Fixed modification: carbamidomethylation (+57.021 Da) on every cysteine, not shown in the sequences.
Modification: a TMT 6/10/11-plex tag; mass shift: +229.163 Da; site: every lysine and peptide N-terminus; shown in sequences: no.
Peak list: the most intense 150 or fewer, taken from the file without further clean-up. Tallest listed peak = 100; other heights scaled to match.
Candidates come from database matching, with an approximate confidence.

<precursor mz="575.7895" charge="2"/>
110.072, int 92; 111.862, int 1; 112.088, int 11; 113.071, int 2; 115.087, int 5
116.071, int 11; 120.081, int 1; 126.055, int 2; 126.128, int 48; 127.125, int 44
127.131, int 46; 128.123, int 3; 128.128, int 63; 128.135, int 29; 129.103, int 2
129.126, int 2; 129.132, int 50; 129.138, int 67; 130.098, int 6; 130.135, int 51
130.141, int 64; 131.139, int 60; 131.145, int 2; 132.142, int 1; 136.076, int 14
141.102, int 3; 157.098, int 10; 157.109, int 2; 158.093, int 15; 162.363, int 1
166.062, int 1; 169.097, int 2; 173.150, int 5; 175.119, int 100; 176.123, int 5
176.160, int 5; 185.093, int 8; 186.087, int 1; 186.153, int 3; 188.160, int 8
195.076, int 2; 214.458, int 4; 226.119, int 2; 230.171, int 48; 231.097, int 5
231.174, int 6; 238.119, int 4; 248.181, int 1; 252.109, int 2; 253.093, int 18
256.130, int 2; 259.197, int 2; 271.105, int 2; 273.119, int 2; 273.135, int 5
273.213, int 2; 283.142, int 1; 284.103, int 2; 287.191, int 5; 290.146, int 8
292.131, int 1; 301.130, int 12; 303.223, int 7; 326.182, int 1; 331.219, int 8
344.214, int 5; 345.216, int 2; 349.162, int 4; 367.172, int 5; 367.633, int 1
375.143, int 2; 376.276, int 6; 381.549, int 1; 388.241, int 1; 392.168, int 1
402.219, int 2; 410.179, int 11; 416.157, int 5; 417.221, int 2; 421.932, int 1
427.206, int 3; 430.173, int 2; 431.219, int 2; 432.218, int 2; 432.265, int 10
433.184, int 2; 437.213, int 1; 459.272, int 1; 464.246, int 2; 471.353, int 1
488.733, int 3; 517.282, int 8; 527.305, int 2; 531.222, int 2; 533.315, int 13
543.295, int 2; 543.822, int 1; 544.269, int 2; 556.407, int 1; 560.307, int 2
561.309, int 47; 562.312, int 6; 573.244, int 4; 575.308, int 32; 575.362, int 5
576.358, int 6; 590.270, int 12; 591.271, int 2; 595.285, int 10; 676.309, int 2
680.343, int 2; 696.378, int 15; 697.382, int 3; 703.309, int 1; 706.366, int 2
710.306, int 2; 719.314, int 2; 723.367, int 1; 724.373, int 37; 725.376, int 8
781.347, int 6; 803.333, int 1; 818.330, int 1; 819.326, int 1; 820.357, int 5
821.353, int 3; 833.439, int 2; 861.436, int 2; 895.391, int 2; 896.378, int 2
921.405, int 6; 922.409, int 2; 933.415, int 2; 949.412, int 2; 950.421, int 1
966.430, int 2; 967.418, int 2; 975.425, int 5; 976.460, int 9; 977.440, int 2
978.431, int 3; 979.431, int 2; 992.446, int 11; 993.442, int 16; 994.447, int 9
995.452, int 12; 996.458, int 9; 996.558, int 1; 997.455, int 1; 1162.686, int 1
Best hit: TTEYHDR (confidence 99%)
Mods: only the fixed ones; Formula: C46[13C]4H76N13[15N]O17; Calculated mass: 1149.5617 Da; Matched intensity: 77%; Bond coverage: 6 of 6; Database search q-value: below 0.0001; Protein: Bifunctional glutamate/proline--tRNA ligase (Eprs1, Q8CGC7); Protein positions: 396-402
Marked peaks: 175.119 [y1 +R]; 290.146 [y2 +D]; 427.206 [y3 +H]; 590.270 [y4 +Y]; 719.314 [y5 +E]; 820.357 [y6 +T]; 331.219 [b1 +T]; 432.265 [b2 +T]; 561.309 [b3 +E]; 724.373 [b4 +Y]; 861.436 [b5 +H]; 431.219 [b5++]; 976.460 [b6 +D]; 488.733 [b6++]; 157.109 [y1-H2O]; 158.093 [y1-NH3]; 273.119 [y2-NH3]; 410.179 [y3-NH3]; 573.244 [y4-NH3]; 803.333 [y6-NH3]; 543.295 [b3-H2O]; 706.366 [b4-H2O]; 303.223 [a1]; 533.315 [a3]; 696.378 [a4]; 833.439 [a5]; 231.097 [int(TE)]; 253.093 [int(HD)]; 273.135 [int(YH-CO)]; 301.130 [int(YH)]; 416.157 [int(YHD)]; 430.173 [int(EYH)]; 531.222 [int(TEYH)]; 110.072 [H immonium]; 112.088 [R-NH3 immonium]; 136.076 [Y immonium]; 230.171 [intact tag]; 126.128 [tag reporter]; 127.125 [tag reporter]; 127.131 [tag reporter]; 128.123 [tag reporter]; 128.128 [tag reporter]; 128.135 [tag reporter]; 129.126 [tag reporter]; 129.132 [tag reporter]; 129.138 [tag reporter]; 130.135 [tag reporter]; 130.141 [tag reporter]; 131.139 [tag reporter]; 131.145 [tag reporter]; 132.142 [tag reporter isotope]; 176.123 [y1 isotope]; 231.174 [intact tag isotope]; 562.312 [b3 isotope]; 591.271 [y4 isotope]; 697.382 [a4 isotope]; 725.376 [b4 isotope]

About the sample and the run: Organism of origin: Mus musculus. Experimental condition: material: skeletal muscle. Proteins were proteolysed with trypsin. Run on Q Exactive HF.